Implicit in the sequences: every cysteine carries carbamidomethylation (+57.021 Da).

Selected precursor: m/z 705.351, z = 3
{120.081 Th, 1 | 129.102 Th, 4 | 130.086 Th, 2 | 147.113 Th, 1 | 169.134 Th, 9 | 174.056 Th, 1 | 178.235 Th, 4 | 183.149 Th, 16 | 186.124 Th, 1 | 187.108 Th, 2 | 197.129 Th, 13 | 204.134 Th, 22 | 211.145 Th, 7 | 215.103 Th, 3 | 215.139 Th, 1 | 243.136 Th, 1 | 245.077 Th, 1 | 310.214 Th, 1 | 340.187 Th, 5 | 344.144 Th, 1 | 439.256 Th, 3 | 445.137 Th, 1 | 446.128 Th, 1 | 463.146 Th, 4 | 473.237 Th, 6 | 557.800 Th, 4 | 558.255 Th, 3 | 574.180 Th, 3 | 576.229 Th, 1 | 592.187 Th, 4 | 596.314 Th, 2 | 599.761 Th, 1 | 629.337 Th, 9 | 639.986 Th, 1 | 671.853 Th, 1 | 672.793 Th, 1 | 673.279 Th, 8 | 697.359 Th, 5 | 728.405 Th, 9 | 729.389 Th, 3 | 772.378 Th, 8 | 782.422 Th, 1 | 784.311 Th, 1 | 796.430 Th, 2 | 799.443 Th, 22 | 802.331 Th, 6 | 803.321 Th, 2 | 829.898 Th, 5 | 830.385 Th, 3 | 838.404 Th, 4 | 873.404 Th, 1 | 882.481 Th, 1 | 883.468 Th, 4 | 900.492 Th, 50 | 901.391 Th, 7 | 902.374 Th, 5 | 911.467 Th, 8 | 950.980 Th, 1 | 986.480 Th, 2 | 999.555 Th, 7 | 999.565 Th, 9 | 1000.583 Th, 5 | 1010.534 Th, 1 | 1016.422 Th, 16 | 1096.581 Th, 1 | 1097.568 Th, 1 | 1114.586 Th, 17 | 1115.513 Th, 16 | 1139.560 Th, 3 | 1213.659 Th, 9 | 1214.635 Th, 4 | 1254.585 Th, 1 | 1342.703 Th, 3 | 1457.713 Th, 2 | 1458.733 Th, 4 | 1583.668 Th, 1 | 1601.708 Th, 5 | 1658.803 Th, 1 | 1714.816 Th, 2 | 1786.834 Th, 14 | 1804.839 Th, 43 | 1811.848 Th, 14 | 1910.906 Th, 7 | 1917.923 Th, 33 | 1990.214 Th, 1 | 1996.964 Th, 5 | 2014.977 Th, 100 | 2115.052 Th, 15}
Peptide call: VPIEW(diox)DEVDVTAVRGPDGK [fairly high, 90%]
Modified residues: dioxidation on W5
Calculated monoisotopic mass: 2113.0328 Da
Share of listed intensity explained: 75%
Neutral mass: 2113.031 Da
Ions assigned: 2014.977 = y18 | 900.492 = y9 | 1804.839 = y16 | 1917.923 = y17 | 799.443 = y8 | 204.134 = y2 | 1114.586 = y11 | 183.149 = PI-CO internal | 1786.834 = y16-H2O | 197.129 = b2 | 728.405 = y7 | 1213.659 = y12 | 169.134 = a2 | 629.337 = y6 | 999.555 = y10 | 1910.906 = b17 | 211.145 = PI internal | 901.391 = b7 | 473.237 = y5 | 802.331 = PIEW(diox)DE internal | 340.187 = PIE internal | 829.898 = y15-NH3^2+ | 1996.964 = y18-H2O | 838.404 = y15^2+ | 557.800 = y11^2+ | 463.146 = EW(diox)D internal | 129.102 = y1-H2O | 883.468 = y9-NH3 | 592.187 = EW(diox)DE internal | 215.103 = VD internal | 439.256 = b4 | 558.255 = PIEW(diox) internal | 1342.703 = y13 | 187.108 = y2-NH3 | 130.086 = y1-NH3 | 1457.713 = y14 | 186.124 = y2-H2O | 445.137 = EW(diox)D-H2O internal | 576.229 = IEW(diox)D internal | 782.422 = y8-NH3 | 147.113 = y1 | 310.214 = b3 | 245.077 = DE internal | 882.481 = y9-H2O | 873.404 = a7 | 1097.568 = y11-NH3 | 344.144 = DEV internal | 215.139 = IE-CO internal | 1096.581 = y11-H2O | 671.853 = y13^2+ | 243.136 = IE internal

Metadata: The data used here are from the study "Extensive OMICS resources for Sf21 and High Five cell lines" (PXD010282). Species in the dataset: Spodoptera frugiperda and Trichoplusia ni. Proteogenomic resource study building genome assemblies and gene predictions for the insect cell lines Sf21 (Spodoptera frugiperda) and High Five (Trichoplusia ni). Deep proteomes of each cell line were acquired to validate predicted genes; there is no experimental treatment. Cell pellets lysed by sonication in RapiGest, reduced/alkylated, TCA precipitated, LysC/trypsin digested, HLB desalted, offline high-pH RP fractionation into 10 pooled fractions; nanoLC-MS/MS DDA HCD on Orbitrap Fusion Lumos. Sample conditions: strain: High Five; material: cells; extract: tryptic peptides, high pH reversed-phase prefractionated; method: MaxQuant Andromeda peak list, HCD FTMS. Peptides were generated by digestion with trypsin. Where isotope peaks gave a fragment's charge, it was converted to its singly charged m/z.